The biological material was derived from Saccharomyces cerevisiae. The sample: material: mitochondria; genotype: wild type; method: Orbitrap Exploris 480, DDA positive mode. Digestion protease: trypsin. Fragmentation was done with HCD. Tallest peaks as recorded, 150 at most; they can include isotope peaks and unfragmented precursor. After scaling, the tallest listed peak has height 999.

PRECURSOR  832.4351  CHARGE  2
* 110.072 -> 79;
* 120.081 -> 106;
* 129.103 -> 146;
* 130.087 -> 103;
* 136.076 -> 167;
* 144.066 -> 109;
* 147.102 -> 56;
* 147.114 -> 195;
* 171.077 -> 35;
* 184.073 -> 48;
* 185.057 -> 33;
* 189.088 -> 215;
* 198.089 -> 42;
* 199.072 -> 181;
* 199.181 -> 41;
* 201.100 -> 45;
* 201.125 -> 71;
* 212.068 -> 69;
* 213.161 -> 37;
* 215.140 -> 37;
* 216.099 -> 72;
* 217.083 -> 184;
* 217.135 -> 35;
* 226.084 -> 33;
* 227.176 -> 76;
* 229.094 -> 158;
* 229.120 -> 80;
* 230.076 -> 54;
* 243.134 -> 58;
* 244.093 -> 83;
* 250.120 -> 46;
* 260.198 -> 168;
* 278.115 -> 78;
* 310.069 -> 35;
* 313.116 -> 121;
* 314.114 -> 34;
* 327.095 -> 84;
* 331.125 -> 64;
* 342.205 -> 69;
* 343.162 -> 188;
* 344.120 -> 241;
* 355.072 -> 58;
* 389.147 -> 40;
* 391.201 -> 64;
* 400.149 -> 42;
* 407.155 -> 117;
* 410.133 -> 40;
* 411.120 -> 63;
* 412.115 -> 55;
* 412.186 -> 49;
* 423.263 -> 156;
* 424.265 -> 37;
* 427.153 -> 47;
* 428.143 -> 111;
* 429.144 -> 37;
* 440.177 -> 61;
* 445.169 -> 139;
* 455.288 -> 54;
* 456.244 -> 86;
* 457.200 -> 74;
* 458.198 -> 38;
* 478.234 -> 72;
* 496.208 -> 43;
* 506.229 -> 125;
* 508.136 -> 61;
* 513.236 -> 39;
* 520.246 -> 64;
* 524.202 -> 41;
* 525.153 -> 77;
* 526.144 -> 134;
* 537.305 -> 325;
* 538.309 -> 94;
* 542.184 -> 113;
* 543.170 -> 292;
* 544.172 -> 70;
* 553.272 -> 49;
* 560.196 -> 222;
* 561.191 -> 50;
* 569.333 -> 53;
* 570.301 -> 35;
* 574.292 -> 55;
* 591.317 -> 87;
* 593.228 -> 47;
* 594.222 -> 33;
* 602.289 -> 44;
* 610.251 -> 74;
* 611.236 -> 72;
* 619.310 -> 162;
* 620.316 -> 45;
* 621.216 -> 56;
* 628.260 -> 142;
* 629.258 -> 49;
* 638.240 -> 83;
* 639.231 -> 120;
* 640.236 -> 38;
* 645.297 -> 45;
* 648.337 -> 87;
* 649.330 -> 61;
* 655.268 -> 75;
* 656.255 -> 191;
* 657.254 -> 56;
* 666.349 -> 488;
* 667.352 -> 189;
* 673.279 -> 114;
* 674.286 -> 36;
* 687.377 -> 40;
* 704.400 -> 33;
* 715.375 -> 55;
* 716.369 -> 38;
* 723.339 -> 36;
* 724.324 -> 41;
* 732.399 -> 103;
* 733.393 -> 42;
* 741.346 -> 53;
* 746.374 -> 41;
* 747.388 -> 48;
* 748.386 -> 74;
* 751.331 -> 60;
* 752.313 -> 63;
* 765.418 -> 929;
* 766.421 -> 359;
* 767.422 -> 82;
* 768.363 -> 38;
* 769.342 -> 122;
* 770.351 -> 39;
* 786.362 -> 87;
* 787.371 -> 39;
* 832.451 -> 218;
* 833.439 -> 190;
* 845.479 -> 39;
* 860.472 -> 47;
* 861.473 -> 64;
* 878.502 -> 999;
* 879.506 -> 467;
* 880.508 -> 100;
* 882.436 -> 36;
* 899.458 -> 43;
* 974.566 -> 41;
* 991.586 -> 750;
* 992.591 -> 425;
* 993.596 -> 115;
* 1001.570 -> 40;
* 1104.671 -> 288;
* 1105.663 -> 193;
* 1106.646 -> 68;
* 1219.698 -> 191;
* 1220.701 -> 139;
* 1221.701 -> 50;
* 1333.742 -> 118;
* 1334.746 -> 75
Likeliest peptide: DTNNDLLIVENYLK
Confidence in the match: high
Chemical formula: C73H118N18O26; Precursor mass error: +5.5 ppm; Share of listed intensity explained: 72%; Backbone bonds with an ion: 12 of 13; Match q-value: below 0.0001; From protein: Mitochondrial translation factor 2 (MTF2, P10849); Position in protein: 417-430; Taxon: Saccharomyces cerevisiae; Residues whose order the peaks leave open: D1-T2
Peak annotations: y_1 at 147.114 | y_2 at 260.198 | y_3 at 423.263 | y_4 at 537.305 | y_5 at 666.349 | y_6 at 765.418 | y_7 at 878.502 | y_8 at 991.586 | y_9 at 1104.671 | y_10 at 1219.698 | y_11 at 1333.742 | b_2 at 217.083 | b_3 at 331.125 | b_4 at 445.169 | b_5 at 560.196 | b_6 at 673.279 | b_7 at 786.362 | b_8 at 899.458 | y_1-H2O at 129.103 | y_1-NH3 at 130.087 | y_5-H2O at 648.337 | y_6-NH3 at 748.386 | y_7-NH3 at 861.473 | y_8-NH3 at 974.566 | b_2-H2O at 199.072 | b_3-H2O at 313.116 | b_4-NH3 at 428.143 | b_5-H2O at 542.184 | b_5-NH3 at 543.170 | b_6-H2O at 655.268 | b_6-NH3 at 656.255 | b_7-H2O at 768.363 | b_7-NH3 at 769.342 | a_2 at 189.088 | internal TN-H2O at 198.089 | internal LL-CO at 199.181 | internal NN-CO at 201.100 | internal DL-CO at 201.125 | internal IV at 213.161 | internal TN at 216.099 | internal EN-H2O at 226.084 | internal LL at 227.176 | internal NN at 229.094 | internal DL at 229.120 | internal EN at 244.093 | internal NY-CO at 250.120 | internal NY at 278.115 | internal DLL at 342.205 | internal NDL at 343.162 | internal NND at 344.120 | internal ENY-H2O at 389.147 | internal NYL at 391.201 | internal ENY at 407.155 | internal DLLI at 455.288 | internal NDLL at 456.244 | internal VENY at 506.229 | internal ENYL at 520.246 | immonium Y at 136.076 | y_3 isotope at 424.265 | b_4-NH3 isotope at 429.144 | y_4 isotope at 538.309 | b_5-NH3 isotope at 544.172 | b_6-NH3 isotope at 657.254 | y_5 isotope at 667.352 | b_6 isotope at 674.286 | y_6 isotope at 766.421 | y_6 2nd isotope at 767.422 | b_7-NH3 isotope at 770.351 | b_7 isotope at 787.371 | y_7 isotope at 879.506 | y_7 2nd isotope at 880.508 | y_8 isotope at 992.591 | y_8 2nd isotope at 993.596 | y_10 isotope at 1220.701 | y_10 2nd isotope at 1221.701 | y_11 isotope at 1334.746